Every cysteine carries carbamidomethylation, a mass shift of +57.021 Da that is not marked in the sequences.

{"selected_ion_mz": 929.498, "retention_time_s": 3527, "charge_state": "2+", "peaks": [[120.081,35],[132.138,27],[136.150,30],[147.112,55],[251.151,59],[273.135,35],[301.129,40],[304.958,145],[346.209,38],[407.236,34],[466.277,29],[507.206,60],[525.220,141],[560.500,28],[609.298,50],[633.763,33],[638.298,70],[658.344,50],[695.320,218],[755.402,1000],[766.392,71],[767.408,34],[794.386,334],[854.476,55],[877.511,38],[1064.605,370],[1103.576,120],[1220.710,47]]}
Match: NWSHLGVPIVPPSQQAK
Confidence: 99%
Other contenders: none found
PTMs: none
Molecular formula: C85H132N24O23
Theoretical neutral mass: 1856.9897 Da
Share of listed intensity explained: 84%
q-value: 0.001
Taxon: Mus musculus
Order not shown by the fragments: N1-W2, S3-H4, P8-I9, P12-Q14, Q15-A16
Annotation:
  755.402 y7
  1064.605 y10
  794.386 b7
  695.320 b6
  525.220 b4
  766.392 a7
  638.298 b5
  507.206 b4-H2O
  251.151 int HL
  147.112 y1
  854.476 y8
  658.344 y6
  609.298 int PPSQQA
  1220.710 y12
  301.129 b2
  346.209 y3
  273.135 a2
  407.236 int HLGV

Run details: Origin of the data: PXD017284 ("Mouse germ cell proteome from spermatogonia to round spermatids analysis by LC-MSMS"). Sample: Mus musculus. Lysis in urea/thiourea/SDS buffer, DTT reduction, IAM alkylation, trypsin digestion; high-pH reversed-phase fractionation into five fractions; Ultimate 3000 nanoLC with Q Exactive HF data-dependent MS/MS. Experimental condition: material: male germ cells; fraction: fraction 5. Proteins were cut into peptides with trypsin. Data were collected with HCD fragmentation on Q Exactive HF.